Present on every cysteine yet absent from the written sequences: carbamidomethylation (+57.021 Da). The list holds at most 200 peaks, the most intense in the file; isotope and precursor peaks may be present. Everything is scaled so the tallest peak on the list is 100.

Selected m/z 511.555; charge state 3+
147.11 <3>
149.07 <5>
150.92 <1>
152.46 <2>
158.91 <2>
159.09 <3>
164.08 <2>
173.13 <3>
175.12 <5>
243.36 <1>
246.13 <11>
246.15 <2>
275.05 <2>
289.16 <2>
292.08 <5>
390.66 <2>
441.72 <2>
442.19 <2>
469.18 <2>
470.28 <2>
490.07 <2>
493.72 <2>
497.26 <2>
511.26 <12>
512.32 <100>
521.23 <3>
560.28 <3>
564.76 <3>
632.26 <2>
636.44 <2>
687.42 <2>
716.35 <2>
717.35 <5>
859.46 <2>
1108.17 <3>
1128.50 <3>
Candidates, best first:
#1 MCISGTSYHFSDK [90%]
Chemical formula: C65H97N17O22S2 | Monoisotopic mass: 1531.6436 Da | Protein match: Uncharacterized protein ZK673.6 (ZK673.6, Q09378) | Protein positions: 75-87 | Species: Caenorhabditis elegans | Order not shown by the fragments: M1-C2, I3-S4, G5-D12
Peak labels:
y1	147.11
y9++	521.23
b2	292.08
b6-H2O	632.26

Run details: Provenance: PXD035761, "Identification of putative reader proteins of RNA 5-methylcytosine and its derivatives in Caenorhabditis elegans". Species sampled: Caenorhabditis elegans. The sample: material: whole worm lysate, RNA bait pulldown; time: gravid adult; medium: NGM plates with E. coli HB101. The peptides come from proteins digested with trypsin. Acquired on Q Exactive. Fragment m/z values are singly charged equivalents where a charge could be assigned, and as recorded otherwise.